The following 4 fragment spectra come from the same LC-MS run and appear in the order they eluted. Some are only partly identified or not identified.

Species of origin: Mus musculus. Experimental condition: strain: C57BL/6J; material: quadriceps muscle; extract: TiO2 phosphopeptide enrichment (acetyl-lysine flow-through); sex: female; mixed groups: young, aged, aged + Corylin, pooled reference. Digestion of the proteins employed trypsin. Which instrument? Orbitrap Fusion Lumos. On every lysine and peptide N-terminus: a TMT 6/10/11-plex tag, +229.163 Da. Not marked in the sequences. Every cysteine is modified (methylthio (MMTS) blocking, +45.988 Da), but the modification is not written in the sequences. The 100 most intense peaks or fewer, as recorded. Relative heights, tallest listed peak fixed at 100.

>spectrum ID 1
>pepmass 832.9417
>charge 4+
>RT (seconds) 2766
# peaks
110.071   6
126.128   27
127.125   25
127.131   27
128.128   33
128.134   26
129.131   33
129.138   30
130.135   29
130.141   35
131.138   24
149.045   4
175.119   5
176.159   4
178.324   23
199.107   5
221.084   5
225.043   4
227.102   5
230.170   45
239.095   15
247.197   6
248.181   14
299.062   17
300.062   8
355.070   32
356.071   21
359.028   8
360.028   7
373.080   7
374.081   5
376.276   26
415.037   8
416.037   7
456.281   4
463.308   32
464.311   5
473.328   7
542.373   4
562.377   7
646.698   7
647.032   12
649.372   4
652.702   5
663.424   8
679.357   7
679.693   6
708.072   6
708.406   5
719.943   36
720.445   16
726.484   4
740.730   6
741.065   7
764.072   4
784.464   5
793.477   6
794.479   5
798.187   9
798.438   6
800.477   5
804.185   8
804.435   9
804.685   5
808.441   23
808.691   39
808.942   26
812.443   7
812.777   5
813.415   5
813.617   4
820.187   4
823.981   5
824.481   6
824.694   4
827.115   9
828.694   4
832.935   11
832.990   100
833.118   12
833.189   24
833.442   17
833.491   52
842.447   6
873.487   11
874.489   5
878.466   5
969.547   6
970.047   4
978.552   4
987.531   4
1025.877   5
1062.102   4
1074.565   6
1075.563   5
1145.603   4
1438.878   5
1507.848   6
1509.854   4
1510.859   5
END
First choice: unidentified

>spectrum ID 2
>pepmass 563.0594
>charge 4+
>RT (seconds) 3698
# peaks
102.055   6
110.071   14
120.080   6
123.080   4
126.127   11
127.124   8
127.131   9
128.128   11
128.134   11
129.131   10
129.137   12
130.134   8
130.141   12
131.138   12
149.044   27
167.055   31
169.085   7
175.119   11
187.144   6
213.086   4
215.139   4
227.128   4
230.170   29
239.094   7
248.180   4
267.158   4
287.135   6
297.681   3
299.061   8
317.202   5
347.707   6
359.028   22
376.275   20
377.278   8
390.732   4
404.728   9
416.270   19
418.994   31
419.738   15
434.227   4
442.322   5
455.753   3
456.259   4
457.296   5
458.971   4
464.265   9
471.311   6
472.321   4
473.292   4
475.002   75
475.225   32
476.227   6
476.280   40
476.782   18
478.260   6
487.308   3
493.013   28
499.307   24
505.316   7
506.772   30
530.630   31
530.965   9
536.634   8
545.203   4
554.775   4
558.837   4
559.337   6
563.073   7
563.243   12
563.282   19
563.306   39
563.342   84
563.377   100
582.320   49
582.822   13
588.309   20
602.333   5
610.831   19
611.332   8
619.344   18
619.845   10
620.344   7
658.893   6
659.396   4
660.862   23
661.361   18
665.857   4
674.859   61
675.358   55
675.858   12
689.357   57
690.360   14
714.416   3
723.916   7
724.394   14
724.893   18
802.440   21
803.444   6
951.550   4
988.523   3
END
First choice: unidentified

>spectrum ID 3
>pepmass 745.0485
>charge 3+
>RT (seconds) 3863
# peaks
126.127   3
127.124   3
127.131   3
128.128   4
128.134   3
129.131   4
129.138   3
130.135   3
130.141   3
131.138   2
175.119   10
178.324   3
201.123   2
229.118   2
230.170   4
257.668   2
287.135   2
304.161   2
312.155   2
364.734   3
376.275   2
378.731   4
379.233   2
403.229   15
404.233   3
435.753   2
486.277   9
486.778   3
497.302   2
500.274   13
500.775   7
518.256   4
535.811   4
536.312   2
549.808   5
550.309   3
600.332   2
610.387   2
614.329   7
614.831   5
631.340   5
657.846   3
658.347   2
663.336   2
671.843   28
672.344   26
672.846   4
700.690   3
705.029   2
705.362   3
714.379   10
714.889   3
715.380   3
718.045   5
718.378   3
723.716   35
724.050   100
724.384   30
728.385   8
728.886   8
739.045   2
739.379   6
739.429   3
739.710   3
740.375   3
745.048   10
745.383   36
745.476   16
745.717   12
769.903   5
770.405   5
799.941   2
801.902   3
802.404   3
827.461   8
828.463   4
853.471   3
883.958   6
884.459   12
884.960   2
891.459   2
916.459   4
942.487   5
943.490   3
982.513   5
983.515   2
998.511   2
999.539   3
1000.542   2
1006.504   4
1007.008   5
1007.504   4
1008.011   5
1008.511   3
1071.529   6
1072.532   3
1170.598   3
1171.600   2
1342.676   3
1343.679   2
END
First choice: unassigned

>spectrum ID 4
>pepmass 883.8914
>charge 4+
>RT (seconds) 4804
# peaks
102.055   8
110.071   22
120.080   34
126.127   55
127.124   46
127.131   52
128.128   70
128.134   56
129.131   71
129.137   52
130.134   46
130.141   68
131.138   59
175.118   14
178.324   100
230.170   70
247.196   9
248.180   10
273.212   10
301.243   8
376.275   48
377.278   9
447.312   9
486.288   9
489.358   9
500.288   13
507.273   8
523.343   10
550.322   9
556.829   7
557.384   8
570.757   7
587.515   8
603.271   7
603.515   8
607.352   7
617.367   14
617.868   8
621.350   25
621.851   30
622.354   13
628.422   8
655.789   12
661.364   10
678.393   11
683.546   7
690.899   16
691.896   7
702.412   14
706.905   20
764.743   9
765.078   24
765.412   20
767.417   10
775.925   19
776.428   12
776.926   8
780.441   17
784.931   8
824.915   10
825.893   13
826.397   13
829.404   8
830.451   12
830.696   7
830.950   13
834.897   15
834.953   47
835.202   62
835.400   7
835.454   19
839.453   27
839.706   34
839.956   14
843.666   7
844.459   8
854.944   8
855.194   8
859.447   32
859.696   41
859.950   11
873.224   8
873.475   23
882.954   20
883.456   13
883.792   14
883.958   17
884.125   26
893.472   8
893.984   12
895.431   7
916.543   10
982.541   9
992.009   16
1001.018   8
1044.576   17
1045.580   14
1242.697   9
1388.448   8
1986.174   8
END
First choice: not identified